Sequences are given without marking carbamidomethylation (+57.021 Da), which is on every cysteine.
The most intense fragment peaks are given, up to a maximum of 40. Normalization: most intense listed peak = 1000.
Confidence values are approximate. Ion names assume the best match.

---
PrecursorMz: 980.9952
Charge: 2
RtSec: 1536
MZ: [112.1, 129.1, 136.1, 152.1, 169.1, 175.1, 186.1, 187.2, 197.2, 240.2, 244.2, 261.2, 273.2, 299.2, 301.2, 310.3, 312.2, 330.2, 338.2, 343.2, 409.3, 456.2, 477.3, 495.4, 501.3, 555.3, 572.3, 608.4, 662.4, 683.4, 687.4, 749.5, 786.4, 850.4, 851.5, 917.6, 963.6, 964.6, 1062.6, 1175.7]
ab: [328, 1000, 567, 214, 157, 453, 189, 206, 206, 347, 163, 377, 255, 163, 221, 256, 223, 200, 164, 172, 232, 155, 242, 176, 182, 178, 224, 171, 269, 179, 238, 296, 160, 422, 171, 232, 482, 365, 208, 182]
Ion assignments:
261.2,y2
477.3,y4
662.4,y6
749.5,y7
850.4,y8
963.6,y9
1062.6,y10
1175.7,y11
187.2,b2
501.3,b5
572.3,b6
687.4,b7
786.4,b8
129.1,y1-H2O
244.2,y2-NH3
169.1,b2-H2O
299.2,b3-NH3
555.3,b6-NH3
851.5,y8 13C
964.6,y9 13C
Putative peptide: ADEKGADVLVLTSGQTDNK
Certainty: 99%
Formula: C81H137N23O33
Precursor mass error: +0.5 ppm
Intensity explained: 54%
Cleavages seen: 12 of 18
Taxon: Escherichia coli
Residues the ladder does not order: A1-D2, E3-G5, G14-Q15, T16-D17, N18-K19

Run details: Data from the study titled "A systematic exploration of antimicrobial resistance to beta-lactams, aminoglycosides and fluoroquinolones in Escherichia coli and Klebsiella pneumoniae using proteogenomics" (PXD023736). The analysed material came from Escherichia coli. Enzyme: trypsin. The instrument in this experiment was Orbitrap Fusion Lumos; ions were fragmented by HCD. Expect fragment mass errors of up to 0.5 m/z.